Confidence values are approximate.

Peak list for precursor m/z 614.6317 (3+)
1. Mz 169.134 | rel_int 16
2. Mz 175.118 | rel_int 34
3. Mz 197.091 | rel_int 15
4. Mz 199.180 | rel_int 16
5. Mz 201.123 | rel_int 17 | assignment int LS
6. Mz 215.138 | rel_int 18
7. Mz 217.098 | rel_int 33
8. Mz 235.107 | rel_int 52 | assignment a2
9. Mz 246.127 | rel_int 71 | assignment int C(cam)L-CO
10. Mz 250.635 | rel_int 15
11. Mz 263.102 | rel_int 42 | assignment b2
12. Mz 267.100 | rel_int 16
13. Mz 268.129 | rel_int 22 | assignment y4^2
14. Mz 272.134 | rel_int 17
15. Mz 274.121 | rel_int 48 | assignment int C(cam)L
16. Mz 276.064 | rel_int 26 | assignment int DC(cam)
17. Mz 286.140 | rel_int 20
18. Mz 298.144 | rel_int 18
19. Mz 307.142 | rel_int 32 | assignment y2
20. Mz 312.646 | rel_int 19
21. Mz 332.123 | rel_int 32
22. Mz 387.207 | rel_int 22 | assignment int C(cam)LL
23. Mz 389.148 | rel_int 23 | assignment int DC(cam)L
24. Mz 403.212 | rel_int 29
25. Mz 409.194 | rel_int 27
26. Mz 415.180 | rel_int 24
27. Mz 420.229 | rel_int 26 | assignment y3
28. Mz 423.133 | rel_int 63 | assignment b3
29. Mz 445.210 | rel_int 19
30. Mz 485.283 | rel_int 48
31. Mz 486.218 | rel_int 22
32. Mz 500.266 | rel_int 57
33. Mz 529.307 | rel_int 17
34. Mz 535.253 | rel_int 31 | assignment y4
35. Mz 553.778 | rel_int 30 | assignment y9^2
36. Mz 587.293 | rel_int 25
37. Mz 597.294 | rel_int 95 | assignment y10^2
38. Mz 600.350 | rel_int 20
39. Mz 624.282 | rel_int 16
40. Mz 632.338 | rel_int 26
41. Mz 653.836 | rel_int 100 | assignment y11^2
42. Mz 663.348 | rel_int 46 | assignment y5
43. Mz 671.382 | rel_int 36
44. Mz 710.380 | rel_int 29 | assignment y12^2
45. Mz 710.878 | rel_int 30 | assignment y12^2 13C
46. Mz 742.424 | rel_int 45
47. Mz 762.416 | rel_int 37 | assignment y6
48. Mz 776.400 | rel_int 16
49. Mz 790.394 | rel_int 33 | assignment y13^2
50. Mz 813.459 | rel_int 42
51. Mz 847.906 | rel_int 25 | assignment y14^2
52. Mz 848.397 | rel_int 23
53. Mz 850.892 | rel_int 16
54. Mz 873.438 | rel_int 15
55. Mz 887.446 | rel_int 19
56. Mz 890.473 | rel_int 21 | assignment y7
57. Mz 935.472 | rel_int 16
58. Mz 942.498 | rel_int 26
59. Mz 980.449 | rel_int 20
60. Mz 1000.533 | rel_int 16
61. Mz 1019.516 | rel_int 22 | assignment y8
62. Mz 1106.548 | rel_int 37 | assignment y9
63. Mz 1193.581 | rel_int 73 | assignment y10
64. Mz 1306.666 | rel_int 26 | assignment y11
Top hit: FDC(cam)LLSSEQVKDLC(cam)K - 99%
PTMs: carbamidomethylation on C3 and carbamidomethylation on C14
Molecular formula: C78H128N20O27S2
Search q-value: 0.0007
Residues whose order the peaks leave open: C14-K15

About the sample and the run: The sample comes from Nicotiana benthamiana. Sample conditions: material: leaf; treatment: AZD-8055 (TOR inhibitor); dose: 10 µM. Digested with trypsin. Acquisition: HCD on Q Exactive.